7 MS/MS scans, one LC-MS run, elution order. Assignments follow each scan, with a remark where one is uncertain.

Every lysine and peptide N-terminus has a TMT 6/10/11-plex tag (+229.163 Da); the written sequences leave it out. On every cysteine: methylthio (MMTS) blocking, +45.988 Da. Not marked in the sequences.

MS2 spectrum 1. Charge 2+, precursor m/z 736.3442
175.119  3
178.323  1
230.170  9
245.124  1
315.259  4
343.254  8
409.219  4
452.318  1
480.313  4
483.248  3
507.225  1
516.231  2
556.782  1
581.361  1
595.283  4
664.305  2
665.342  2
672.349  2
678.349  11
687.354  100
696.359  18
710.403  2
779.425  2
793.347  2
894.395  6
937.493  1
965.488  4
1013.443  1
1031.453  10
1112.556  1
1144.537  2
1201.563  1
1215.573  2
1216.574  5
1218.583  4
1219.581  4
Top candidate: LHTES(+79.97)GEFSR, 99%
Annotation: y1 175.12; cleaved tag 230.17; y2-NH3 245.12; a1 315.26; b1 343.25; y3 409.22; a2 452.32; b2 480.31; b7-H3PO4²⁺ 483.25; y9-H3PO4²⁺ 516.23; b8-H3PO4²⁺ 556.78; b3 581.36; y5 595.28; y6-H3PO4 664.31; precursor-H3PO4²⁺ 687.35; b4 710.40; b5-H3PO4 779.43; y7-H3PO4 793.35; y8-H3PO4 894.40; b7-H3PO4 965.49; y9-H3PO4 1031.45; b8-H3PO4 1112.56

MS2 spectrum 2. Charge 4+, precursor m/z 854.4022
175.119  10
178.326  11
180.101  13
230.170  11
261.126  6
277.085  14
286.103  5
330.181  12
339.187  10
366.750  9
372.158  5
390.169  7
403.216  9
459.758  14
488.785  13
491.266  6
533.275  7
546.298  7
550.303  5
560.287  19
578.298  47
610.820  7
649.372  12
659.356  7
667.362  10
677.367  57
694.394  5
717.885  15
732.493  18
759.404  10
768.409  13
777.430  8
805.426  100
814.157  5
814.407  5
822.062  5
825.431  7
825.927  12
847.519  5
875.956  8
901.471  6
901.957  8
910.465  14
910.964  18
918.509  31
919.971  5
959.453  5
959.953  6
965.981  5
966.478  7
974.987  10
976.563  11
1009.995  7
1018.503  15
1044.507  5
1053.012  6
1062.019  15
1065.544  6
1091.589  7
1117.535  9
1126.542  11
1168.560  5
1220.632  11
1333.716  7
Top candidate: SSSSVQLM(+15.99)ESSES(+79.97)TNTTIEDEDTKVR, 85%; SSSSVQLM(+15.99)ESSEST(+79.97)NTTIEDEDTKVR, 10%
Annotation, assuming the first: y1 175.12; cleaved tag 230.17; internal LM(+15.99) 261.13; internal M(+15.99)E 277.09; y4²⁺ 366.75; internal LM(+15.99)E-H2O 372.16; internal LM(+15.99)E 390.17; y6²⁺ 488.79; b3 491.27; y7²⁺ 546.30; a4 550.30; b4-H2O 560.29; b4 578.30; y8²⁺ 610.82; a5 649.37; b5-H2O 659.36; y9²⁺ 667.36; b5 677.37; y10²⁺ 717.89; y4 732.49; y11-H2O²⁺ 759.40; y11²⁺ 768.41; a6 777.43; b6 805.43; y12²⁺ 825.43; y12²⁺ M+1 825.93; y5 847.52; y13²⁺ 875.96; y14-H3PO4²⁺ 910.47; y14-H3PO4²⁺ M+1 910.96; b7 918.51; y14²⁺ 959.45; y14²⁺ M+1 959.95; y15-H3PO4²⁺ 974.99; y6 976.56; y16-H3PO4²⁺ 1018.50; y17-H3PO4²⁺ 1062.02; b8 1065.54; y7 1091.59; y18-H3PO4²⁺ 1126.54; y8 1220.63; y9 1333.72

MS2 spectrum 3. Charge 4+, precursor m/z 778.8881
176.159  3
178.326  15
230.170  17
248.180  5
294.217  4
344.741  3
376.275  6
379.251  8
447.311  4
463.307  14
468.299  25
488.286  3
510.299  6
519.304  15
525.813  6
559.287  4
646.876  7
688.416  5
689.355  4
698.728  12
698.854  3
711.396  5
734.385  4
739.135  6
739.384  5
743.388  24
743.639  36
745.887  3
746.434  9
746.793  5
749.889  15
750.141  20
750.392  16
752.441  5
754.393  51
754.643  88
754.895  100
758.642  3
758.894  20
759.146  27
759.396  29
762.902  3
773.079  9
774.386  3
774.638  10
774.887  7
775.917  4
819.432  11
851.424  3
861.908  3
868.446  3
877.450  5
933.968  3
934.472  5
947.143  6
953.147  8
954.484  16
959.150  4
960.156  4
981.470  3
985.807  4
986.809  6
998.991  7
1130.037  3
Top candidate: KTS(+79.97)FDENDSEELEDKDSK, 90%; KT(+79.97)SFDENDSEELEDKDSK, 10%
Annotation, assuming the first: cleaved tag 230.17; b1²⁺ 294.22; b2²⁺ 344.74; y1 376.28; b3-H3PO4²⁺ 379.25; y2 463.31; y4²⁺ 468.30; b5-H3PO4²⁺ 510.30; y5²⁺ 525.81; b5²⁺ 559.29; y7²⁺ 646.88; b8-H3PO4²⁺ 689.36; y8²⁺ 711.40; precursor-H3PO4⁴⁺ 754.39; precursor-H3PO4⁴⁺ M+1 754.64; precursor-H3PO4⁴⁺ M+2 754.90; precursor-H2O⁴⁺ 774.39; precursor-NH3⁴⁺ 774.64; precursor-NH3⁴⁺ M+1 774.89; y9²⁺ 775.92; y10²⁺ 819.43; b11-H3PO4²⁺ 861.91; y12²⁺ 933.97; y12²⁺ M+1 934.47

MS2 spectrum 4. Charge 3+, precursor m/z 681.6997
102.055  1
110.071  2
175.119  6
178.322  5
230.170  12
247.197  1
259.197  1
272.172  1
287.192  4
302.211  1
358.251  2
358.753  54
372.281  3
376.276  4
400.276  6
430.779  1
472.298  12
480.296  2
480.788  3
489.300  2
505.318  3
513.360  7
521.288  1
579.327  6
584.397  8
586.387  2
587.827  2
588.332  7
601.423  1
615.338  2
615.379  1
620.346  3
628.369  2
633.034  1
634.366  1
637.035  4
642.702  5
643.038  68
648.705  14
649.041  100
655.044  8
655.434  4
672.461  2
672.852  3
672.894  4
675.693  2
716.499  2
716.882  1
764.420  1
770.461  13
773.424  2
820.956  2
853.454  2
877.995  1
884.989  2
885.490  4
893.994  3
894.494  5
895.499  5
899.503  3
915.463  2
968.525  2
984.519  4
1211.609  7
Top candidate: GILAADES(+79.97)VGSMAKR, 50%; GILAADESVGS(+79.97)MAKR, 40%
Annotation, assuming the first: imm. E 102.06; y1 175.12; cleaved tag 230.17; a1 259.20; b1 287.19; y3²⁺ 302.21; a2 372.28; b2 400.28; b3 513.36; b4 584.40; y3-NH3 586.39; precursor-H3PO4³⁺ 649.04; b5 655.43; precursor-H2O³⁺ 675.69; b6 770.46; y13-H3PO4²⁺ 773.42; b7 899.50; b8-H3PO4 968.53

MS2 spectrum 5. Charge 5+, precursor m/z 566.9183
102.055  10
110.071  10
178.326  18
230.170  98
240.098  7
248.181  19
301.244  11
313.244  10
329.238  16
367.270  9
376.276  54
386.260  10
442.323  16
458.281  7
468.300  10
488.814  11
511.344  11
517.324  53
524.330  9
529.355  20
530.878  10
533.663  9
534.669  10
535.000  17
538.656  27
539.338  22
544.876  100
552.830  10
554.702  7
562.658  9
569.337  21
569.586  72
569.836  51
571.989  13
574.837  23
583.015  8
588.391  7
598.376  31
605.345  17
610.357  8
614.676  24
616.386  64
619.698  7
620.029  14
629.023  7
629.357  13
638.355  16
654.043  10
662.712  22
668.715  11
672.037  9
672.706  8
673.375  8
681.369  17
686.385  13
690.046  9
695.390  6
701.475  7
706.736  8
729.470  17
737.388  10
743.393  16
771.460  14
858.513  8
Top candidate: VISSIEQKTS(+79.97)ADGNEKK, 65%; VISSIEQKT(+79.97)SADGNEKK, 35%
Annotation, assuming the first: imm. E 102.06; cleaved tag 230.17; a1 301.24; b1 329.24; y2²⁺ 367.27; y1 376.28; b2 442.32; y4²⁺ 488.81; b3-H2O 511.34; y5²⁺ 517.32; b3 529.36; y6²⁺ 574.84; a4 588.39; b4-H2O 598.38; y7²⁺ 610.36; b4 616.39; y9-H3PO4²⁺ 695.39; a5 701.48; b5 729.47; b6 858.51

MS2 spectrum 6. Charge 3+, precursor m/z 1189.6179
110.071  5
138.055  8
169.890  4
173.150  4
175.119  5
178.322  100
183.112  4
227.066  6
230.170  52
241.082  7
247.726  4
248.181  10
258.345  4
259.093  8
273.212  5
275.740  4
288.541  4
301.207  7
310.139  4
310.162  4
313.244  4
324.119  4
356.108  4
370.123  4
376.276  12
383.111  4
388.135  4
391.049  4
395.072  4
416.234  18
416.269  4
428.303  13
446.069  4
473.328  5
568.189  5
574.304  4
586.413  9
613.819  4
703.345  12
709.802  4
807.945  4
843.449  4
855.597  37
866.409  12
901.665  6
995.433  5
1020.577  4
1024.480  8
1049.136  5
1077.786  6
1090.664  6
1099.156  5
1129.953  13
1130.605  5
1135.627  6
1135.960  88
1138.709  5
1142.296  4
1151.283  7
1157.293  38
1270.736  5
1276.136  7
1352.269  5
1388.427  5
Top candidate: ADSAEYSAM(+15.99)TTGGQSSAKLS(+79.97)VDLRPLK, 60%; ADSAEYSAM(+15.99)TTGGQS(+79.97)SAKLSVDLRPLK, 10%; ADSAEYSAM(+15.99)TTGGQSS(+79.97)AKLSVDLRPLK, 10%; ADSAEYSAM(+15.99)TT(+79.97)GGQSSAKLSVDLRPLK, 5%
Annotation, assuming the first: cleaved tag 230.17; a1 273.21; b1 301.21; y1 376.28; b2 416.23; y5²⁺ 428.30; b4 574.30; y3 586.41; b5 703.35; y5 855.60; b6 866.41; b8 1024.48; y17-H3PO4²⁺ 1099.16; y8-H3PO4 1138.71

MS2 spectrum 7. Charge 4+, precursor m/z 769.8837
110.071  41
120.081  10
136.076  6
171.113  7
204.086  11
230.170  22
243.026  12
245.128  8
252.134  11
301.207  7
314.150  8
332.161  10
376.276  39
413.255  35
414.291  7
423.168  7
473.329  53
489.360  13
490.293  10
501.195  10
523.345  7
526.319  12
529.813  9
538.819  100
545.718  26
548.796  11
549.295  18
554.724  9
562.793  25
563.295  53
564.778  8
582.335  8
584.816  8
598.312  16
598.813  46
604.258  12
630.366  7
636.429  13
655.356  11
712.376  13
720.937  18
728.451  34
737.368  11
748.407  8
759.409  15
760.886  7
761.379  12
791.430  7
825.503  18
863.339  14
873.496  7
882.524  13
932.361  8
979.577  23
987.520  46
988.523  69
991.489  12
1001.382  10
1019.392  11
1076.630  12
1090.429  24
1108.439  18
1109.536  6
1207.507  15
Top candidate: SSY(+79.97)SESSAVVAEYPFSPPGPPGTPK, 85%
Annotation: imm. F 120.08; imm. Y 136.08; cleaved tag 230.17; internal PPG 252.13; internal PFS-H2O 314.15; internal PFS 332.16; y1 376.28; y6²⁺ 413.26; y2 473.33; y8²⁺ 490.29; y9-H2O²⁺ 529.81; y9²⁺ 538.82; y10²⁺ 582.34; y5 728.45; y6 825.50; b5 863.34; y7 882.52; b6-H2O 932.36; y8 979.58; b7-H2O 1019.39; y9 1076.63; b8-H2O 1090.43; b8 1108.44; b9 1207.51

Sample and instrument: Source species: Mus musculus. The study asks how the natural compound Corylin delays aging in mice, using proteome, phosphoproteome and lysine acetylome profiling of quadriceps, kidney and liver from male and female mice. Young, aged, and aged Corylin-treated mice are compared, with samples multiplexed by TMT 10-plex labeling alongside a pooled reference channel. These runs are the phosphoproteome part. Proteolytic enzyme: trypsin. Measured on Orbitrap Fusion Lumos.